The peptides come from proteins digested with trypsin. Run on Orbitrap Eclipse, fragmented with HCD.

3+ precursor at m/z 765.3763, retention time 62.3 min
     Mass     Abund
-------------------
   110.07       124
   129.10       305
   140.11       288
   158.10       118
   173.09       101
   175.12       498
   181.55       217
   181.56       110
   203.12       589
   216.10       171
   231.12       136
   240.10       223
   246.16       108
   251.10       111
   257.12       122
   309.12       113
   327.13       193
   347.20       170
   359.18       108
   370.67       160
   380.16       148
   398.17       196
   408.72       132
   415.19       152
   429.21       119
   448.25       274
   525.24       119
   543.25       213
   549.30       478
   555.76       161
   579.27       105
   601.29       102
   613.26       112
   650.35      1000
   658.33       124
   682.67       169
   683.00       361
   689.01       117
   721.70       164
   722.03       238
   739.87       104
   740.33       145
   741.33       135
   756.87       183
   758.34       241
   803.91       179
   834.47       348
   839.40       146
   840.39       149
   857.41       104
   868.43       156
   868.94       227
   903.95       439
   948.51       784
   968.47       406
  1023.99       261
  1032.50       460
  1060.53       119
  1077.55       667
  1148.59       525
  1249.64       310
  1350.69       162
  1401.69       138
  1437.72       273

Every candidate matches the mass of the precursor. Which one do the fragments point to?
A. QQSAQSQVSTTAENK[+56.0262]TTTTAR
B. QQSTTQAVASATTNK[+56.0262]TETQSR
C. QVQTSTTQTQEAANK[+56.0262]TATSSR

Option A. Matched b and y ions stand at 18 for A, 2 for B and 1 for C.

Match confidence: 90%
Explained peaks: 173.09 is internal-TA, 175.12 is y(1), 216.10 is internal-QS, 240.10 is b(2)-NH3, 246.16 is y(2), 257.12 is b(2), 327.13 is b(3)-NH3, 347.20 is y(3), 398.17 is b(4)-NH3, 415.19 is b(4), 448.25 is y(4), 525.24 is b(5)-H2O, 543.25 is b(5), 549.30 is y(5), 613.26 is b(6)-NH3, 650.35 is y(6), 740.33 is b(7)-H2O, 758.34 is b(7), 834.47 is y(7), 839.40 is b(8)-H2O, 840.39 is b(8)-NH3, 857.41 is b(8), 948.51 is y(8), 1060.53 is y(9)-NH3, 1077.55 is y(9), 1148.59 is y(10), 1249.64 is y(11), 1350.69 is y(12), 1437.72 is y(13)